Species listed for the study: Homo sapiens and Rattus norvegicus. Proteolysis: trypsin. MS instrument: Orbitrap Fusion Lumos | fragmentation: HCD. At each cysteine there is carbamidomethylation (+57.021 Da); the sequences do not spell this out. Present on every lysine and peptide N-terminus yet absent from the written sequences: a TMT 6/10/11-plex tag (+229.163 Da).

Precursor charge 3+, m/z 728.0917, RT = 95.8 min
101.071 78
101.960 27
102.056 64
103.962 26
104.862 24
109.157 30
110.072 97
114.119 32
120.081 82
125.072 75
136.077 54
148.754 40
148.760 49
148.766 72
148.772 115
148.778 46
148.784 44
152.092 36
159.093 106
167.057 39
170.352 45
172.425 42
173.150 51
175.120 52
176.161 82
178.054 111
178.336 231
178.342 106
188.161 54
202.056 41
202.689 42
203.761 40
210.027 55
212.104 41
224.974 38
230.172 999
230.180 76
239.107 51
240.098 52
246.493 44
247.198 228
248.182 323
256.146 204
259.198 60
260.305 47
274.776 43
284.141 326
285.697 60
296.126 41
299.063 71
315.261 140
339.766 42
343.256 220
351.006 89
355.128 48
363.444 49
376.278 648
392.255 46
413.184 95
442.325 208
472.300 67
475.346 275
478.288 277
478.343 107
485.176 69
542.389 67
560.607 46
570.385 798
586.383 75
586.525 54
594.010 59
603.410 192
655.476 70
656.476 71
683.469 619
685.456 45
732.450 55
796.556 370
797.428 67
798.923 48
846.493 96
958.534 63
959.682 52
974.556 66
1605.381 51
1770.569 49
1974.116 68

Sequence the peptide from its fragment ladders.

Precursor neutral mass is 2181.253 Da (m/z 728.0917, charge state 3+).

y series, C-terminal end first, starting from the mass of water plus a proton (19.018):
y1 376.278: +357.260 = K(+229.16)
y2 475.346: +99.068 = V
y3 603.410: +128.064 = Q
y4 732.450: +129.040 = E
y5 846.493: +114.043 = N
y6 974.556: +128.063 = Q
MH+ minus the last y ion: 1207.70 = an unread stretch

b ions, from the N-terminus, starting at a proton (1.007):
b1 343.256: +342.249 = L/I with the terminal +229.16
b2 442.325: +99.069 = V
b3 570.385: +128.060 = Q
b4 683.469: +113.084 = L/I
b5 796.556: +113.087 = L/I

Across the two ladders, b 796.556 to the complement of y 974.556: 412.16 = an unread stretch

Together the steps give LVQLL[412.16]QNEQVK, with each open stretch written as its mass. L stands for leucine or isoleucine, which have the same mass.

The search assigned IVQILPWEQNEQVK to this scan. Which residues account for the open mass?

PWE weighs 412.175, for the gap of 412.16.
The peptide's calculated mass is 2181.256 Da.

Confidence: very high
Peak assignments:
230.172	whole tag
570.385	b3
376.278	y1
683.469	b4
796.556	b5
475.346	y2
343.256	b1
442.325	b2
603.410	y3
315.261	a1
159.093	imm(W)
846.493	y5
413.184	int. PWE
101.071	imm(Q)
586.383	y3-NH3
655.476	a4
542.389	a3
974.556	y6
102.056	imm(E)
732.450	y4